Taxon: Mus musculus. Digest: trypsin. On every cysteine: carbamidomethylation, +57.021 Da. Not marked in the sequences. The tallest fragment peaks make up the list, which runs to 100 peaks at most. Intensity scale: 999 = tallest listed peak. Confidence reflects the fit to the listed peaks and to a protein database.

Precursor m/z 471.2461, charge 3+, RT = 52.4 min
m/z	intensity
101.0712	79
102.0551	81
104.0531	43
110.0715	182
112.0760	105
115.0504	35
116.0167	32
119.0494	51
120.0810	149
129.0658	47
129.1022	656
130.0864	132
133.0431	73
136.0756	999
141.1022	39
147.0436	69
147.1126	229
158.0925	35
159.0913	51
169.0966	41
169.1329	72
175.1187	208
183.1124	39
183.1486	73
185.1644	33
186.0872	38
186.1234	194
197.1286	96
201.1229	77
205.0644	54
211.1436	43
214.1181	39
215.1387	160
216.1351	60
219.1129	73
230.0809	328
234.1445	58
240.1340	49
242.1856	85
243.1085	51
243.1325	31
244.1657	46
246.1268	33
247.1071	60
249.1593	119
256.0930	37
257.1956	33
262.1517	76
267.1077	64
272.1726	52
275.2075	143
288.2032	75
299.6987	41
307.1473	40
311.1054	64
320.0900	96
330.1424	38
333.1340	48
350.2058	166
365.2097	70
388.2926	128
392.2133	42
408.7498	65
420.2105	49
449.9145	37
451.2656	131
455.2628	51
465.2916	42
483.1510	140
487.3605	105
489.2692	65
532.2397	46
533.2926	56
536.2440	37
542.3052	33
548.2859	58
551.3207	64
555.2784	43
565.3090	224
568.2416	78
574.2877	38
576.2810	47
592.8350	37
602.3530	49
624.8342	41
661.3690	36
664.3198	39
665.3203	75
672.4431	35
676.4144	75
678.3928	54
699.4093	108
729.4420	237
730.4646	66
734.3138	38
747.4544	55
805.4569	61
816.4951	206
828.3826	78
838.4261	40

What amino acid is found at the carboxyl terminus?
Lysine, symbol K.

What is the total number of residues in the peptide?
Length: 13 residues.

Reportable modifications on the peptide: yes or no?
Yes. To report: oxidation on M2.

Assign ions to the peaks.
y1 = 147.1126 | y2 = 275.2075 | y3 = 388.2926 | y4 = 487.3605 | y6 = 672.4431 | y8 = 816.4951 | y8++ = 408.7498 | y9++ = 465.2916 | y11++ = 551.3207 | y12++ = 624.8342 | b2 = 311.1054 | b4 = 483.1510 | y1-H2O = 129.1022 | y1-NH3 = 130.0864 | y2-H2O = 257.1956 | y5-NH3++ = 299.6987 | y12-CH4SO++ = 592.8350 | b2-CH4SO = 247.1071 | b5-CH4SO = 532.2397 | precursor-CH4SO+++ = 449.9145 | GGQ internal = 243.1085 | M(ox)GD internal = 320.0900 | SGGQ internal = 330.1424 | imm. Q = 101.0712 | imm. M = 104.0531 | imm. Y = 136.0756

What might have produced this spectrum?
YM(ox)GDLSGGQVLKK (prob. 99%)

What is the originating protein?
Heme oxygenase 2 (Hmox2, O70252), residues 156 to 168.

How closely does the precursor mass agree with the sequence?
Error -0.9 ppm vs. calculated m/z 471.2465.

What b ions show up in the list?
b2 and b4.